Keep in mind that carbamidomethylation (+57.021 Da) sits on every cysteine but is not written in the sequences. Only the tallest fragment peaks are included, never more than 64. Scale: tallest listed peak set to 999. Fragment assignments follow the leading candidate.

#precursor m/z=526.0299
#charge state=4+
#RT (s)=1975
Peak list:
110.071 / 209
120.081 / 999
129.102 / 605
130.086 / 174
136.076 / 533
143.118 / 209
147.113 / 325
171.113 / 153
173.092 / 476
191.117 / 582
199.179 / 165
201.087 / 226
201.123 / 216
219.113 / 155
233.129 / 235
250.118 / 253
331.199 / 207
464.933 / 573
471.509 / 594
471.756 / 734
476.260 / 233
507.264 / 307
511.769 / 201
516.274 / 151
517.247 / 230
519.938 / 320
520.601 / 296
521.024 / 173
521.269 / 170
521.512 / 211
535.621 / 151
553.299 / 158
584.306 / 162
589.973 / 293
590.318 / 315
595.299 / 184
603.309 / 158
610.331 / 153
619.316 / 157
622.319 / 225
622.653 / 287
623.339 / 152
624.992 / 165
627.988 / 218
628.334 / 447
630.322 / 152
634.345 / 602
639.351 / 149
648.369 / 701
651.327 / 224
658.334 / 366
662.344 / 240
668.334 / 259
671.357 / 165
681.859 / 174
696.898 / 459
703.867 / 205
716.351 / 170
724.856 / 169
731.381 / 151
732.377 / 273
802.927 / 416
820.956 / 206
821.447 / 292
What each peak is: [(110.071, "imm(H)"), (120.081, "imm(F)"), (129.102, "y1-18"), (130.086, "y1-17"), (136.076, "imm(Y)"), (147.113, "y1"), (173.092, "a2"), (201.087, "b2"), (331.199, "y3"), (464.933, "y13^3"), (634.345, "y17^3"), (648.369, "y12^2"), (696.898, "y13^2"), (820.956, "y15^2")]
Proposed sequence: AEPYTFPPTSTKHLSIPSK
Match confidence: 90%
Modified residues: none | Order taken from the database: A1-E2, P3-Y4, T5-F6, P8-I16, P17-S18

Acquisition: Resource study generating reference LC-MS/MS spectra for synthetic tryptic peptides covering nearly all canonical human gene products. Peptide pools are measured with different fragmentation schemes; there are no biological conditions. Recorded for this sample: run type: standard. Ion dissociation was performed by HCD. Sample: chemically synthesised peptides.